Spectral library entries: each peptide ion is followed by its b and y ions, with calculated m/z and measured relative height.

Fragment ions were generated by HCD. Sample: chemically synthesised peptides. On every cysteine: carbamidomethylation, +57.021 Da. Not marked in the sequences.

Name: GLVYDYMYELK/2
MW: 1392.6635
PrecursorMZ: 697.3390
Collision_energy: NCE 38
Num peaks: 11
147.113 31 y1
171.113 100 b2
260.197 59 y2
270.181 31 b3
389.239 27 y3
552.303 54 y4
683.343 25 y5
846.407 31 y6
961.434 35 y7
1124.497 33 y8
1223.565 5 y9

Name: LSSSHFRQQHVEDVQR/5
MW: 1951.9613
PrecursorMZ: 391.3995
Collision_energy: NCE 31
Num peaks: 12
175.119 100 y1
201.123 26 b2
303.178 63 y2
402.246 55 y3
517.273 50 y4
526.934 23 y12+++
555.945 36 y13+++
584.956 32 y14+++
646.315 67 y5
647.834 9 y10++
721.368 11 y11++
745.384 38 y6

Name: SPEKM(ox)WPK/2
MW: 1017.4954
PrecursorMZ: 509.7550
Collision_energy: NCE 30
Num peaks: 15
147.113 23 y1
185.092 31 b2
244.166 46 y2
314.135 16 b3
417.713 6 y6++
430.245 12 y3
436.702 1 b7++
442.230 10 b4
466.239 100 y7++
577.280 15 y4
589.265 2 b5
705.375 28 y5
775.344 16 b6
834.418 36 y6
931.471 4 y7